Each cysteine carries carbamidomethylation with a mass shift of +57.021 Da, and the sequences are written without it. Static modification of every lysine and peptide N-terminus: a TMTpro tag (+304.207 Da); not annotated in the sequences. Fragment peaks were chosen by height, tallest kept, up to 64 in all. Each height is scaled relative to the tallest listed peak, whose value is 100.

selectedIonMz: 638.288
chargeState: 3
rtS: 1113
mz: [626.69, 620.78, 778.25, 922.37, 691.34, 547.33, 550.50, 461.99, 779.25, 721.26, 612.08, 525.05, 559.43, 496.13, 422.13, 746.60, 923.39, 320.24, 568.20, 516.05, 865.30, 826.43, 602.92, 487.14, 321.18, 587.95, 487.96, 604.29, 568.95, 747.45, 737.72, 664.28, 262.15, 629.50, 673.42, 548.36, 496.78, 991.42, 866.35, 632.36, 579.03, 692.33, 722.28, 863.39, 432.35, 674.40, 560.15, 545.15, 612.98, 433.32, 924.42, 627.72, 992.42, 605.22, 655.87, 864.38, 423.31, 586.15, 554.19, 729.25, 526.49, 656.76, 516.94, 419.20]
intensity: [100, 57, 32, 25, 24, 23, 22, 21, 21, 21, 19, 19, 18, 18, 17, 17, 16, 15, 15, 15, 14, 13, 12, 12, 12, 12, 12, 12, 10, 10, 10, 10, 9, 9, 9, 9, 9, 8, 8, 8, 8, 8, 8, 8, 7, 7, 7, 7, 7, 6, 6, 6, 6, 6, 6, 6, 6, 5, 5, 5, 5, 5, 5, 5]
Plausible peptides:
1. GGQGSN(+0.98)GQGSGGNQCSR, probability 95%
Bond coverage: 13 of 16
Source protein: Insulin receptor substrate 4 (IRS4, O14654)
Protein positions: 531-547
Annotation: {"778.25": "y7", "922.37": "y9", "691.34": "b5", "547.33": "b3", "461.99": "y9++", "721.26": "y6", "559.43": "b10-H2O++", "496.13": "b8++", "422.13": "y3", "746.60": "b14++", "923.39": "y9 M+1", "568.20": "b10++", "865.30": "y8", "826.43": "b15++", "587.95": "b11-H2O++", "604.29": "b4", "664.28": "y5", "262.15": "y2", "673.42": "b13-H2O++ or b5-H2O", "548.36": "b3 M+1", "991.42": "b8", "866.35": "y8 M+1", "632.36": "p-H2O+++", "692.33": "b5 M+1", "722.28": "y6 M+1", "863.39": "b7", "545.15": "y11-H2O++", "992.42": "b8 M+1", "605.22": "b4 M+1", "423.31": "y3 M+1", "554.19": "y11++", "419.20": "b2"}

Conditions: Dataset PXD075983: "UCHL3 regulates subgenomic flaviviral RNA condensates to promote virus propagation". Taxonomy: Homo sapiens. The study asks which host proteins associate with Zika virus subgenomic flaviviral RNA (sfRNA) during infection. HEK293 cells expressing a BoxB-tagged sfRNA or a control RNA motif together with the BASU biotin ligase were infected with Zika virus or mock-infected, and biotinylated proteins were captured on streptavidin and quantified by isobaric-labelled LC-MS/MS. Sample details: strain: HEK293; material: streptavidin pulldown of cell lysate; extract: biotinylated proteins (BASU proximity labelling, streptavidin enrichment); mixed conditions: ZIKV sfRNA-BoxB or control RNA motif, Zika virus or mock infection. Enzyme: trypsin. Spectra were acquired by CID fragmentation; the instrument was Q Exactive HF. Fragment tolerance: 0.5 m/z.